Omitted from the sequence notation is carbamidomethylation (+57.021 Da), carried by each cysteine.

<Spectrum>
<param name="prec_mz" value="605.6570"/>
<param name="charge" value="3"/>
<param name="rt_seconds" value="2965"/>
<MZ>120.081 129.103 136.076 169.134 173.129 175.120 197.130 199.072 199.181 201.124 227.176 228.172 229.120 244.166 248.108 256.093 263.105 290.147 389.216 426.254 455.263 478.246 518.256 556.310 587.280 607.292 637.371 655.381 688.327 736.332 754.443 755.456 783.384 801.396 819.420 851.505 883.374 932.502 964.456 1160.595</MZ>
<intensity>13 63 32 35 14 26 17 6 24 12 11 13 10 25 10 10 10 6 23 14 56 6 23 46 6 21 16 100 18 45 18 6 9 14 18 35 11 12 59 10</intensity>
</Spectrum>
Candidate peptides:
1. [Gln->pyro-Glu]-QFVEKWYPVVTPNPK - 99%
Modifications: cyclisation to pyroglutamate on the N-terminus; Calculated mass: 1813.9403 Da; Share of listed intensity explained: 69%; Backbone bonds with an ion: 7 of 14; From protein: Disabled homolog 2-interacting protein (DAB2IP, Q5VWQ8); Location: 305-319; Observed mass: 1813.949 Da; Order taken from the database: Q1-W6, P12-N13, P14-K15
Annotated peaks:
m/z 244.17: y2
m/z 455.26: y4
m/z 556.31: y5
m/z 655.38: y6
m/z 754.44: y7
m/z 851.51: y8
m/z 426.25: y8^2+
m/z 801.40: b6
m/z 964.46: b7
m/z 1160.60: b9
m/z 129.10: y1-18
m/z 637.37: y6-18
m/z 783.38: b6-18
m/z 169.13: int(PV-28)
m/z 173.13: int(VT-28)
m/z 197.13: int(PV)
m/z 201.12: int(VT)
m/z 229.12: int(VE)
m/z 478.25: int(KWY)
m/z 607.29: int(EKWY)
m/z 120.08: immonium F
m/z 136.08: immonium Y

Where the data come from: The sample was obtained from Homo sapiens. Enzyme used for proteolysis: trypsin. The technique used to fragment the peptides was HCD.